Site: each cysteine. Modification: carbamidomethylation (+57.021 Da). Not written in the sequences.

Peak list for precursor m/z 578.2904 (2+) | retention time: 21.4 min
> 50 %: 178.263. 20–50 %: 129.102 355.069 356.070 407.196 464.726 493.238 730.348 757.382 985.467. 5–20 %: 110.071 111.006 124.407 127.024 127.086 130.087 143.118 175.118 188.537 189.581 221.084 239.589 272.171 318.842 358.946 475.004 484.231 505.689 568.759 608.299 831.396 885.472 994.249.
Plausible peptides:
* AVGPTGGGGETPR (0.99)
Theoretical neutral mass: 1154.5680 Da
Intensity explained: 35%
Protein match: Transmembrane protein 245 (TMEM245, A0A2I3M9Q7)
Position in protein: 27-39
Measured neutral mass: 1154.566 Da
Order not fixed by the main ion series: A1-V2, G6-T11
Interpreted peaks:
143.118  a2
175.118  y1
272.171  y2
407.196  y9-H2O²⁺
464.726  y10²⁺
484.231  y11-H2O²⁺
493.238  y11²⁺
730.348  y8
831.396  y9
985.467  y11

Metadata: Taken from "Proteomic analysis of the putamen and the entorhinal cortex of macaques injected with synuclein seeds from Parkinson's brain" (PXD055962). Cleavage enzyme: trypsin. The spectra come from Orbitrap Fusion Lumos, and fragmentation was by HCD.